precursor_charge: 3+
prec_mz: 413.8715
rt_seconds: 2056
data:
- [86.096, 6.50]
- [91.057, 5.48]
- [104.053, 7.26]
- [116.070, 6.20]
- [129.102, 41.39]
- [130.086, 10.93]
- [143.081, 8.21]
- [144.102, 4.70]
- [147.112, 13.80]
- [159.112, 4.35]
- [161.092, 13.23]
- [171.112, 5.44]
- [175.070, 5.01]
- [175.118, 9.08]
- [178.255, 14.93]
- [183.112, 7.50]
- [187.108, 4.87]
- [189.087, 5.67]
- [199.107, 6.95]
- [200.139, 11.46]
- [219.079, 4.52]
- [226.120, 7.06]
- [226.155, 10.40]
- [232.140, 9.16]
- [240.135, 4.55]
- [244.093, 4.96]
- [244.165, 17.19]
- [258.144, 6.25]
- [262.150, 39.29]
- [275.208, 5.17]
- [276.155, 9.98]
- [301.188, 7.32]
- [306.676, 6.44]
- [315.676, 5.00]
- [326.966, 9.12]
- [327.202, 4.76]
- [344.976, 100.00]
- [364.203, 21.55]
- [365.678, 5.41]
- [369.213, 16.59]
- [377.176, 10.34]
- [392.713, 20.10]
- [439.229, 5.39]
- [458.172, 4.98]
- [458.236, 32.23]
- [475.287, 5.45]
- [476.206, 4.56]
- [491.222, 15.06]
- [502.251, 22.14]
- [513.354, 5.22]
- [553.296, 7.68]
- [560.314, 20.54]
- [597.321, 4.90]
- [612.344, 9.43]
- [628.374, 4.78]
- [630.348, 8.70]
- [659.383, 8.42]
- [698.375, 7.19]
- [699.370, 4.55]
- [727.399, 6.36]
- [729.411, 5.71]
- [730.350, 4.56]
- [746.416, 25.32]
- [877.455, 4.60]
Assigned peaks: y1+ (147.112), y2+ (275.208), y5+ (560.314), y6+ (659.383), y7+ (746.416), y8+ (877.455), y8++ (439.229), b2+ (189.087), y1-H2O+ (129.102), y1-NH3+ (130.086), a2+ (161.092), imm. M (104.053)
Match: TSSSMSVGNNKK
Est. probability: 99%
Mass error: +0.1 ppm
Share of listed intensity explained: 22%
Cleavages seen: 7 of 11
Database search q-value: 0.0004
Observed mass: 1238.593 Da
Order taken from the database: T1-S2, G8-N10

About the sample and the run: The sample: organism: Saccharomyces cerevisiae. Peptides were generated by digestion with trypsin. Dissociation method: HCD.